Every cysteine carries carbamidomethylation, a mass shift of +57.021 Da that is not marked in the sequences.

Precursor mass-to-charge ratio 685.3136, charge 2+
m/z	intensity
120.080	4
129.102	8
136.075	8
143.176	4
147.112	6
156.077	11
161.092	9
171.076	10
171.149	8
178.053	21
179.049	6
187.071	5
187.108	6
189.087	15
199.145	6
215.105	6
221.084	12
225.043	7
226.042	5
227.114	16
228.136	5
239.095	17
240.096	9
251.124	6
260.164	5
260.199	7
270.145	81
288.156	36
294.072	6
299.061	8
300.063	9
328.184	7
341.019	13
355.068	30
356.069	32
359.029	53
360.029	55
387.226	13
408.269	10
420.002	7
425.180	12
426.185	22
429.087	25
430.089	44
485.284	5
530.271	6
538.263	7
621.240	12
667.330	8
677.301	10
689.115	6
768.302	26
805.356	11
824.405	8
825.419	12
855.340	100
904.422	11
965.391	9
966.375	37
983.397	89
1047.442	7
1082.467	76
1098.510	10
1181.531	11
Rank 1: TSVVQSFNRGDC
Confidence: confident
Precursor mass error: +2.5 ppm
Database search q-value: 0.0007
Specificity: one end was not made by the enzyme
Residues the ladder does not order: T1-S2, N8-G10
Annotated peaks:
120.080	4	imm. F
129.102	8	n/a
136.075	8	n/a
143.176	4	n/a
147.112	6	n/a
156.077	11	n/a
161.092	9	a2
171.076	10	b2-H2O
171.149	8	int(VV-CO)
178.053	21	n/a
179.049	6	y1
187.071	5	n/a
187.108	6	int(SV)
189.087	15	b2
199.145	6	int(VV)
215.105	6	n/a
221.084	12	n/a
225.043	7	n/a
226.042	5	n/a
227.114	16	n/a
228.136	5	n/a
239.095	17	n/a
240.096	9	n/a
251.124	6	n/a
260.164	5	a3
260.199	7	n/a
270.145	81	b3-H2O
288.156	36	b3
294.072	6	y2
299.061	8	n/a
300.063	9	n/a
328.184	7	n/a
341.019	13	n/a
355.068	30	n/a
356.069	32	n/a
359.029	53	n/a
360.029	55	n/a
387.226	13	b4
408.269	10	n/a
420.002	7	n/a
425.180	12	n/a
426.185	22	n/a
429.087	25	n/a
430.089	44	n/a
485.284	5	n/a
530.271	6	b10-NH3^2
538.263	7	n/a
621.240	12	y5
667.330	8	n/a
677.301	10	n/a
689.115	6	n/a
768.302	26	y6
805.356	11	n/a
824.405	8	n/a
825.419	12	n/a
855.340	100	y7
904.422	11	n/a
965.391	9	y8-H2O
966.375	37	y8-NH3
983.397	89	y8
1047.442	7	n/a
1082.467	76	y9
1098.510	10	n/a
1181.531	11	y10

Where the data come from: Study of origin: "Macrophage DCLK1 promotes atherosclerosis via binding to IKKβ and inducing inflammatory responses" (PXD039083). The sample was obtained from Homo sapiens. Sample conditions: strain: HEK293T; material: cell lysate immunoprecipitate; genotype: Flag-DCLK1 overexpression; extract: co-immunoprecipitation. Proteins were subjected to digestion with trypsin. Instrument: Q Exactive Plus (fragmentation by HCD).